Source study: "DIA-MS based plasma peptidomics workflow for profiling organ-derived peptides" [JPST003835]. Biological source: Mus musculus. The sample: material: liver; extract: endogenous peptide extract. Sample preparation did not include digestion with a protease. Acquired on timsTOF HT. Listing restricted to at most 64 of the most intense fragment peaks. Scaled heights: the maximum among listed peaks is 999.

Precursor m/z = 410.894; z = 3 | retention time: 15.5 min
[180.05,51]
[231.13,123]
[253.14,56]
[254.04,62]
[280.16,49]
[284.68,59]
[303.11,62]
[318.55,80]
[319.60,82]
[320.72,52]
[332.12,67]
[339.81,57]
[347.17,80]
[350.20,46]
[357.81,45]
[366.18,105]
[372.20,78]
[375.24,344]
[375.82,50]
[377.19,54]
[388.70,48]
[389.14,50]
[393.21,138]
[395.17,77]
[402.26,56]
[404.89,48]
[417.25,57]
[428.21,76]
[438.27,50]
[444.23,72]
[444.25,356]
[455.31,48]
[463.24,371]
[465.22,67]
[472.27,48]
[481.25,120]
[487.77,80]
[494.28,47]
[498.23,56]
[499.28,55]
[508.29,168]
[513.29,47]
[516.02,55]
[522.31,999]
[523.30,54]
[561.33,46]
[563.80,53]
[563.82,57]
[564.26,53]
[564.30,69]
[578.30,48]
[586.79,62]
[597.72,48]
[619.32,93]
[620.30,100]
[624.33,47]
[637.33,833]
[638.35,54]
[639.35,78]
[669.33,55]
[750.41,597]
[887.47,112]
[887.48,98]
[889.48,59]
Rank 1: SQKHIDFSLR
Estimated confidence: very strong
Molecular formula: C54H87N17O16
Backbone bonds with an ion: 6 of 9
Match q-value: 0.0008
Protein match: Small ribosomal subunit protein uS4 (Rps9, Q6ZWN5)
Protein's organism: Mus musculus
Measured neutral mass: 1229.660 Da
Order not shown by the fragments: S1-Q2, S8-R10
Fragment matches: internal HID = 366.18, y(3) = 375.24, precursor-H2O+++ = 404.89, y(7)++ = 444.23, b(4)-H2O = 463.24, b(4) = 481.25, y(8)-H2O++ = 499.28, y(8)++ = 508.29, y(4) = 522.31, y(9)-NH3++ = 563.80, y(9)-NH3++ isotope = 564.30, y(5)-H2O = 619.32, y(5)-NH3 = 620.30, y(5) = 637.33, y(6) = 750.41, y(7) = 887.47